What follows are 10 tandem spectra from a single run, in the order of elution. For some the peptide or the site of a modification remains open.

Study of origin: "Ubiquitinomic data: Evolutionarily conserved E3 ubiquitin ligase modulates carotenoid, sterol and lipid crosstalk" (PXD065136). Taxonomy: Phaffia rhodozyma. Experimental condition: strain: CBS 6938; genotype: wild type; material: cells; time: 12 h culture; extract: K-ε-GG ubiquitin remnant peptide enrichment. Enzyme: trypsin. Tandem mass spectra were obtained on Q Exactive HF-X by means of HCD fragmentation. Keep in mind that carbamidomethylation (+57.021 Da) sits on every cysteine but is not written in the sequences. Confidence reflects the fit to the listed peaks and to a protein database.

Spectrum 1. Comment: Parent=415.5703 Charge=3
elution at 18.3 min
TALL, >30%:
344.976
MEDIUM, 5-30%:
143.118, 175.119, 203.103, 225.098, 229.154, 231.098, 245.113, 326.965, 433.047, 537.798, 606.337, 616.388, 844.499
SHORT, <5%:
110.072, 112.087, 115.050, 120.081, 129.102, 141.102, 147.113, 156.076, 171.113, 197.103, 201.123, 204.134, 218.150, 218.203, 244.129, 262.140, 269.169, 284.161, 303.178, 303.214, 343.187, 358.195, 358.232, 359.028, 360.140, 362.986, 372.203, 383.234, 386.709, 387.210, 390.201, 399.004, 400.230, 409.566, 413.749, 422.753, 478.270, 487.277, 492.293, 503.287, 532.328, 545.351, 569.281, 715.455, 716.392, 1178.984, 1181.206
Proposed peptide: GITEEVAK(+114.04)KR (70%); GITEEVAKK(+114.04)R (30%)
The fragments leave the site open.
Peak identities (top candidate):
immonium R-NH3 112.087
a2 143.118
b2 171.113
y1 175.119
y2 303.214
y5^2 358.232
internal-TEE 360.140
prec-H2O^3 409.566
y6-H2O^2 413.749
y6^2 422.753
y7-H2O^2 478.270
y7^2 487.277
y8^2 537.798
y3 545.351
y4 616.388
y5 715.455
y6 844.499

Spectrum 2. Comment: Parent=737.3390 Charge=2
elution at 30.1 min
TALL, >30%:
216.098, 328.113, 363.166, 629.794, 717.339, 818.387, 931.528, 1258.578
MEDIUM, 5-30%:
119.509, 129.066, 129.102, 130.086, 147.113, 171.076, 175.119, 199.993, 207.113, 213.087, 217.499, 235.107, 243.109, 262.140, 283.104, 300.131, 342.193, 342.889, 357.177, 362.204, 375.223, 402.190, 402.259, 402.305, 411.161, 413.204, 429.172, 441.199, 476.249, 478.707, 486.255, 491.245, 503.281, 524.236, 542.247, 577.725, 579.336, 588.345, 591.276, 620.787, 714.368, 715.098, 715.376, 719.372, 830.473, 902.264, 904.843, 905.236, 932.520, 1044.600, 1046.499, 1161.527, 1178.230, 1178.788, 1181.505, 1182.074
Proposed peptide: TNPDDLTPEEQSK (99%)
Peak identities:
y1-H2O 129.102
y1-NH3 130.086
y1 147.113
b2 216.098
internal-PDD 328.113
y3 362.204
internal-PDDL 441.199
y4 491.245
internal-PDDLT 542.247
y11-H2O^2 620.787
y11^2 629.794
y6 717.339
y7 818.387
y9 1046.499
y10 1161.527
y11 1258.578

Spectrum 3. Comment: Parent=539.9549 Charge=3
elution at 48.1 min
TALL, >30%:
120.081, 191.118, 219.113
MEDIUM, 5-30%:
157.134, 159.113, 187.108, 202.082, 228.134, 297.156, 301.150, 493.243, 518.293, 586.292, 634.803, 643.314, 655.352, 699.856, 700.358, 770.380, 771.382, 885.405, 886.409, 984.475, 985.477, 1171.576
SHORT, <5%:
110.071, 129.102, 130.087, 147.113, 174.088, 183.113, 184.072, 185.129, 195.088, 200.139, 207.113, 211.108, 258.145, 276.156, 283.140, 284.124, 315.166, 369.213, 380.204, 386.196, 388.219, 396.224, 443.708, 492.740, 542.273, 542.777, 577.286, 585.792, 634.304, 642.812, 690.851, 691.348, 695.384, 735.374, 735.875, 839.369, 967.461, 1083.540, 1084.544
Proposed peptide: GHFGPLNTVAVHPSGK (90%)
Peak identities:
immonium H 110.071
immonium F 120.081
y1-H2O 129.102
y1-NH3 130.087
y1 147.113
y2-NH3 187.108
b2 195.088
internal-NTV-H2O 297.156
internal-NTV 315.166
y4 388.219
b13-H2O^2 655.352
y7 695.384

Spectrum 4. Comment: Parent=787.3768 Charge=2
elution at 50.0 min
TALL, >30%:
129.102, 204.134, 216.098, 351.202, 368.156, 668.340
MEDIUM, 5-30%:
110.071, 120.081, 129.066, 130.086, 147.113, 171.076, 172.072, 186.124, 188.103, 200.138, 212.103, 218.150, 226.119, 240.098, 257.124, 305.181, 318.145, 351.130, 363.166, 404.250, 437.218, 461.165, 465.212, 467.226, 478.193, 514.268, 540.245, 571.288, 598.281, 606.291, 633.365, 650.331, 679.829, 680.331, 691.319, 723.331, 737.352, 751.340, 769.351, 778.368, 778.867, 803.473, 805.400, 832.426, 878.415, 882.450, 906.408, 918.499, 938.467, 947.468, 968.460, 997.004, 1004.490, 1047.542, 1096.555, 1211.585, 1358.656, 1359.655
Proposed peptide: TNFDKYHPGYFGK (99%)
Peak identities:
immonium H 110.071
immonium F 120.081
y1-H2O 129.102
y1-NH3 130.086
y1 147.113
y2-H2O 186.124
a2 188.103
y2 204.134
b2 216.098
internal-PGY 318.145
y3 351.202
b3 363.166
b4-NH3 461.165
internal-PGYF 465.212
b4 478.193
y4 514.268
y5 571.288
b5 606.291
y6 668.340
y11^2 679.829
y11^2 isotope 680.331
b6-H2O 751.340
b6 769.351
prec-H2O^2 778.368
prec-NH3^2 778.867
y7 805.400
a7 878.415
b7 906.408
y8 968.460
y9 1096.555
y10 1211.585
y11 1358.656
y11 isotope 1359.655

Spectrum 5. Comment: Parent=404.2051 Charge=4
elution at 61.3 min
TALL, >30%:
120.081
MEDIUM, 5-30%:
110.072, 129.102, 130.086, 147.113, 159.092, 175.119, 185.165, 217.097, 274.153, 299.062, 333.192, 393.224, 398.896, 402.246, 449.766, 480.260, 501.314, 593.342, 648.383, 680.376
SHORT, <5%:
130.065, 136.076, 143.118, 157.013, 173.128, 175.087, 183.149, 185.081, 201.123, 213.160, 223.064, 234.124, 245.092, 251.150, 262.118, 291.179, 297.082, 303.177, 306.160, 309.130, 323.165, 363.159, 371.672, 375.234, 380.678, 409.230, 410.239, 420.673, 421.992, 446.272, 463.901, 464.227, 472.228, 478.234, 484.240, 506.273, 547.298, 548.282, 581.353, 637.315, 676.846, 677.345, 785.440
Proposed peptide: FNGGGHINHSLFWK (90%)
Peak identities:
immonium H 110.072
immonium F 120.081
y1-H2O 129.102
y1-NH3 130.086
y1 147.113
immonium W 159.092
internal-SL-CO 173.128
internal-SL 201.123
a2 234.124
b2-NH3 245.092
internal-HI 251.150
b2 262.118
internal-GGGH 309.130
y2 333.192
y3 480.260
y4 593.342
y12^2 676.846
y12^2 isotope 677.345
y5 680.376
Another precursor seems to contribute: QSVLHFVVQR (3+), giving y1 175.119, y2 303.177, y3 402.246, y4 501.314, y5 648.383, y6 785.440

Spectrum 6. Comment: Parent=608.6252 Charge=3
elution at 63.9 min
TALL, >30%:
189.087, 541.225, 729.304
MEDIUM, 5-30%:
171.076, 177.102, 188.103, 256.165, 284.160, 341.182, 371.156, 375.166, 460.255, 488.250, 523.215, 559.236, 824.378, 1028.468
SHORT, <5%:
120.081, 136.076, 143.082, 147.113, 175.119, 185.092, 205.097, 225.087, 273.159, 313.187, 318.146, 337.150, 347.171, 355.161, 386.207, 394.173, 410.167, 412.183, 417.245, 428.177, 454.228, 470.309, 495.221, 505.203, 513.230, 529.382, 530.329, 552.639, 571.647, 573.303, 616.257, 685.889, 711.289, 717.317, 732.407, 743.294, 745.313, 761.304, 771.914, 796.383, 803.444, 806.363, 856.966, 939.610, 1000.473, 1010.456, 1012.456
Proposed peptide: ADRDESSPYAAMLAAQK (90%)
Peak identities:
immonium Y 136.076
y1 147.113
y4 417.245
y5 530.329
y7 732.407
b7-H2O 743.294
b7 761.304
y8 803.444

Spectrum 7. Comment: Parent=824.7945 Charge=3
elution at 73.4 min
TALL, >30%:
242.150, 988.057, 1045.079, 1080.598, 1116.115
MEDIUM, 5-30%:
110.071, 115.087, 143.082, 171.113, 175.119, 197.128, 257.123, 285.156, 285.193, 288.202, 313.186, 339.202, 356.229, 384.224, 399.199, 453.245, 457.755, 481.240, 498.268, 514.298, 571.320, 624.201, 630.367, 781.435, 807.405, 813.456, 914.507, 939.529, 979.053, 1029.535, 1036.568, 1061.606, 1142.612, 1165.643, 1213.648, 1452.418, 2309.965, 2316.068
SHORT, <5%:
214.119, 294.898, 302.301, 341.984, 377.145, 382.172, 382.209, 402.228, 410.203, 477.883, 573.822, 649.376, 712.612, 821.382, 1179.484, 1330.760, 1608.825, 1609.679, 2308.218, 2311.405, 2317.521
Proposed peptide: AAVAANPGGRPLAIALDTK(+114.04)GPEIR (99%)
Peak identities:
a2 115.087
b2 143.082
internal-AV 171.113
y1 175.119
b3 242.150
internal-AAN 257.123
a4 285.193
y2 288.202
b4 313.186
a5 356.229
b5 384.224
y7^2 457.755
b6-NH3 481.240
b6 498.268
y4 514.298
y5 571.320
b13^2 573.822
b14^2 630.367
y6 813.456
y7 914.507
y17^2 939.529
y18-H2O^2 979.053
y18^2 988.057
y8 1029.535
y19-NH3^2 1036.568
y19^2 1045.079
y20^2 1080.598
y21^2 1116.115
y9 1142.612
y22^2 1165.643
y10 1213.648
b15 1330.760

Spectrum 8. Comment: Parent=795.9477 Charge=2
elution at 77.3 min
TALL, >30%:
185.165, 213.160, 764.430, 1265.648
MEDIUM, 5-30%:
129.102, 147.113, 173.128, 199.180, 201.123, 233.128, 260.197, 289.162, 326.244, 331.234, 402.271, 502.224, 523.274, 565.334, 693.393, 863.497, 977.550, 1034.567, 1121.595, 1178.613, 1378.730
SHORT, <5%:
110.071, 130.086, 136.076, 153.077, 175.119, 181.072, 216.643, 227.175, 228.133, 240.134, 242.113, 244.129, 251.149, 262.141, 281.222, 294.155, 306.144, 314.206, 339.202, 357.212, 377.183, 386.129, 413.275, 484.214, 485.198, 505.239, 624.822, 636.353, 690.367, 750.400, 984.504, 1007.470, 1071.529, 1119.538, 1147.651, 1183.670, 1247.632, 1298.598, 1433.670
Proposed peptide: VLISGSGNVAQYAALK (99%)
Peak identities:
y1-H2O 129.102
y1-NH3 130.086
immonium Y 136.076
y1 147.113
internal-IS-CO 173.128
a2 185.165
internal-LI-CO 199.180
internal-IS 201.123
b2 213.160
internal-LI 227.175
y2 260.197
internal-YAA 306.144
y3-NH3 314.206
b3 326.244
y3 331.234
y4 402.271
b4 413.275
y5 565.334
y6 693.393
y7 764.430
y8 863.497
y9 977.550
y10 1034.567
y11 1121.595
y12 1178.613
y13-H2O 1247.632
y13 1265.648
y14 1378.730

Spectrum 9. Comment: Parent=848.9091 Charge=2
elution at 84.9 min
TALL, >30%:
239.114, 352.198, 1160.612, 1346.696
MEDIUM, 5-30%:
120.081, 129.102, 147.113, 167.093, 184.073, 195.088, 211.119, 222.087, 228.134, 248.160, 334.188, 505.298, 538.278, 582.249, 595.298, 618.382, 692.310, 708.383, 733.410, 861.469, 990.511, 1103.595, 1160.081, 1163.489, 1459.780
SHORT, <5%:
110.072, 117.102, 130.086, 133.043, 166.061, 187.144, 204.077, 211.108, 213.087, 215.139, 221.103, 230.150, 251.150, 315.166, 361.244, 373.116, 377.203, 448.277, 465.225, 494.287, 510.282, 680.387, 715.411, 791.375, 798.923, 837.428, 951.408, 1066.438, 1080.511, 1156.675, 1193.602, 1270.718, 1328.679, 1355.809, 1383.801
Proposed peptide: TICMFDVDGTLTPAR (60%)
Peak identities:
immonium F 120.081
immonium C(cam) 133.043
a2 187.144
b2 215.139
y7 715.411
Another precursor seems to contribute: THLWGIEQDLGSLTK (2+), giving y1 147.113, b2 239.114, y2 248.160, b3 352.198, y3 361.244, y4 448.277, y5 505.298, b4 538.278, b5 595.298, y6 618.382, b6 708.383, y7 733.410, b7 837.428, y8 861.469, y9 990.511, b9 1080.511, y10 1103.595, y11 1160.612, b10 1193.602, y12 1346.696, y13 1459.780

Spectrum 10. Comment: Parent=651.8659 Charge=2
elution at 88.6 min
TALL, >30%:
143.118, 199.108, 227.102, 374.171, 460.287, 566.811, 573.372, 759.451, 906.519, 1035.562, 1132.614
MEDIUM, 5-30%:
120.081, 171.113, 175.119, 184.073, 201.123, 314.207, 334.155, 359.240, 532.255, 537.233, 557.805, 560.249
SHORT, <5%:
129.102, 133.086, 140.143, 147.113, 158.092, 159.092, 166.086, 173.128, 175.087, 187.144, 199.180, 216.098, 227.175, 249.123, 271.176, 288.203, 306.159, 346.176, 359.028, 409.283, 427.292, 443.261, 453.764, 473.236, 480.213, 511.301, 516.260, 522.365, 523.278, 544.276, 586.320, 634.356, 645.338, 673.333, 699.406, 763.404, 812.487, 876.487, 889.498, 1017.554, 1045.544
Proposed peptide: GIPEFWLTALR (99%)
Peak identities:
immonium F 120.081
a2 143.118
y1-NH3 158.092
immonium W 159.092
b2 171.113
y1 175.119
internal-PE-CO 199.108
internal-PE 227.102
y2-NH3 271.176
y2 288.203
internal-FW-CO 306.159
internal-FW 334.155
y3 359.240
internal-PEF 374.171
y4-NH3 443.261
y7^2 453.764
y4 460.287
b5 544.276
y9-H2O^2 557.805
internal-PEFW 560.249
y9^2 566.811
y5 573.372
internal-PEFWL 673.333
y6 759.451
y7-NH3 889.498
y7 906.519
y8-H2O 1017.554
y8 1035.562
y9 1132.614